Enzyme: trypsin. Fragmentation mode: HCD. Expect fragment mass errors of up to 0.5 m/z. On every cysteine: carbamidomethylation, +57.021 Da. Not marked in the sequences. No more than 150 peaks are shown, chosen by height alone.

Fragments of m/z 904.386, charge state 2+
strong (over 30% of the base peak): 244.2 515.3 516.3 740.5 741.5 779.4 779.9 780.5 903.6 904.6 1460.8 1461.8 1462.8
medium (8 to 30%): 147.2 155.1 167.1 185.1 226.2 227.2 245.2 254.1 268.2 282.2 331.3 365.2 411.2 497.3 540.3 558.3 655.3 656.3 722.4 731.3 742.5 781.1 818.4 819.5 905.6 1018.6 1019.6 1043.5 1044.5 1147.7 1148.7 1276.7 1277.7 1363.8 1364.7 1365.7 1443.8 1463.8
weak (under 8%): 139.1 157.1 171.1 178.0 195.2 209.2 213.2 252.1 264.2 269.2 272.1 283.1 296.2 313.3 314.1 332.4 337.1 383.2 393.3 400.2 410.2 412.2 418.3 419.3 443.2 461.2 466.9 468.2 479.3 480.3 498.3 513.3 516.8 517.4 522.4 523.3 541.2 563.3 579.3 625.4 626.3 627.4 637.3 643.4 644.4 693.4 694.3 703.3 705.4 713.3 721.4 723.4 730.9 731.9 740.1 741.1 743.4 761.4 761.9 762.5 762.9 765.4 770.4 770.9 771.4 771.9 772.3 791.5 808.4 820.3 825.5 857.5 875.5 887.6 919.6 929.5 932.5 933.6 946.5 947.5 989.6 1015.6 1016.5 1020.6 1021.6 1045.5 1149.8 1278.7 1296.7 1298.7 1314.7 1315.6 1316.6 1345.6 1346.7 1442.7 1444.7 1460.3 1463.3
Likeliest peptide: unassigned